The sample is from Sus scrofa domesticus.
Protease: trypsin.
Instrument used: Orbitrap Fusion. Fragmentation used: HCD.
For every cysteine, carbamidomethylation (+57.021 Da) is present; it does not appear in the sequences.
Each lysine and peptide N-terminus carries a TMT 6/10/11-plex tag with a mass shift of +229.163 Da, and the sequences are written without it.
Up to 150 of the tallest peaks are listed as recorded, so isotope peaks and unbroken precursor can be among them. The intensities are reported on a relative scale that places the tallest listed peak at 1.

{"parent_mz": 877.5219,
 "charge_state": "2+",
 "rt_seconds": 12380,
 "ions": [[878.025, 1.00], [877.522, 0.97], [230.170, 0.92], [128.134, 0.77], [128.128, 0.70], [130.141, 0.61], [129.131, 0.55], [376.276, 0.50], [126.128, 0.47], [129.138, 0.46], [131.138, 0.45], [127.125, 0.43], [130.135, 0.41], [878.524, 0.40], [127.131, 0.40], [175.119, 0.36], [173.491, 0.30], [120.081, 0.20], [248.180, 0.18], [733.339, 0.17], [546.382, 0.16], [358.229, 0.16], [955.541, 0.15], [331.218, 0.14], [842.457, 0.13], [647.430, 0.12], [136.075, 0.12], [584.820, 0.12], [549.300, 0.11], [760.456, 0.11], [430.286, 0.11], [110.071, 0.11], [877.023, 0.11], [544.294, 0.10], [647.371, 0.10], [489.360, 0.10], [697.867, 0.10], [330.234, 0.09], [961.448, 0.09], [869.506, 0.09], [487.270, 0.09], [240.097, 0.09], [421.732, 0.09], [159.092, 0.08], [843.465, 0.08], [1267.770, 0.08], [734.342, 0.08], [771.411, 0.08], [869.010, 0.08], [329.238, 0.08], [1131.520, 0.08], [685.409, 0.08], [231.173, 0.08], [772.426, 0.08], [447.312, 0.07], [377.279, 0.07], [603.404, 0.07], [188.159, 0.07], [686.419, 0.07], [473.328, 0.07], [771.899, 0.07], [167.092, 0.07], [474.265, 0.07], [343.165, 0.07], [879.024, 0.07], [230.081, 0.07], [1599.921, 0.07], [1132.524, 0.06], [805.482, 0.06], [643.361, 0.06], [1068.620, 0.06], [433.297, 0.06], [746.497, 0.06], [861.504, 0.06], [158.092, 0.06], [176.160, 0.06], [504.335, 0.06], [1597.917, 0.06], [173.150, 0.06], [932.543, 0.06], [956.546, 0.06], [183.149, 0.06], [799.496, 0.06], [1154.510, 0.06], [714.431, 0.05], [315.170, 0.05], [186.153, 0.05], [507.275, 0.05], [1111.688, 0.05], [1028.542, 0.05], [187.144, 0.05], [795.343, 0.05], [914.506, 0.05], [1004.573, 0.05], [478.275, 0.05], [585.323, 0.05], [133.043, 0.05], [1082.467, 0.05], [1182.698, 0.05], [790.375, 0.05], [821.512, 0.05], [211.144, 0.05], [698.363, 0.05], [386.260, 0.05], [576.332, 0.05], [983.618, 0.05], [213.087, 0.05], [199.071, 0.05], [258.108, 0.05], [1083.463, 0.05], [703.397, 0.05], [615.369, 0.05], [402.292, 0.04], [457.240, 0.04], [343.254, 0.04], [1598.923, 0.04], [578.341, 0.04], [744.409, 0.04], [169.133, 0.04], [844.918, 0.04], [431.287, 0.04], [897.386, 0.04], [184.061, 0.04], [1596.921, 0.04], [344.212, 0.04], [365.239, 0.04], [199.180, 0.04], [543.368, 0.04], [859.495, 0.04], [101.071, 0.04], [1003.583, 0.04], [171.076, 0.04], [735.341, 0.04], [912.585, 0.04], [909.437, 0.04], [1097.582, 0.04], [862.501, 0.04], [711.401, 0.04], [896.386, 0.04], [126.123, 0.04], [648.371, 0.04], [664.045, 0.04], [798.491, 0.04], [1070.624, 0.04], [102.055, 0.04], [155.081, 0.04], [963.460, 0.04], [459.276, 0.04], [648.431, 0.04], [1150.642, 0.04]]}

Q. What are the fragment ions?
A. y1 +R at 175.12; y4 +GLE at 474.27; y7 +ILV at 799.50; y8 +L at 912.59; y9 +A at 983.62; y10 +Q at 1111.69; y12 +GV at 1267.77; b1 +Q at 358.23; b2 +E at 487.27; b3 +G at 544.29; b4 +V at 643.36; b5 +Q at 771.41; b6 +A at 842.46; b7 +L at 955.54; b8 +I at 1068.62; y1-17 at 158.09; y4-17 at 457.24; a1 at 330.23; a2 at 459.28; a4 at 615.37; p-17(2+) at 869.01; p(2+) at 877.52; immonium Q at 101.07; immonium E at 102.06; tag ion at 230.17; tag reporter at 126.12; tag reporter at 126.13; tag reporter at 127.13; tag reporter at 127.13; tag reporter at 128.13; tag reporter at 128.13; tag reporter at 129.13; tag reporter at 129.14; tag reporter at 130.14; tag reporter at 130.14; tag reporter at 131.14; tag ion iso1 at 231.17; b6 iso1 at 843.47; p-17(2+) iso1 at 869.51; p(2+) iso1 at 878.03; p(2+) iso2 at 878.52; p(2+) iso3 at 879.02; b7 iso1 at 956.55

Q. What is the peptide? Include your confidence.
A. QEGVQALILVGLER, probability 0.99
Further peaks fit a co-eluting peptide: TVLGNFAAFVQK, 2+, precursor 877.02. Ions: y1 at 376.28; b2 at 430.29; y2 at 504.34; b3 at 543.37; y3 at 603.40; b5 at 714.43; y5 at 821.51; b6 at 861.50; b7 at 932.54; b9 at 1150.64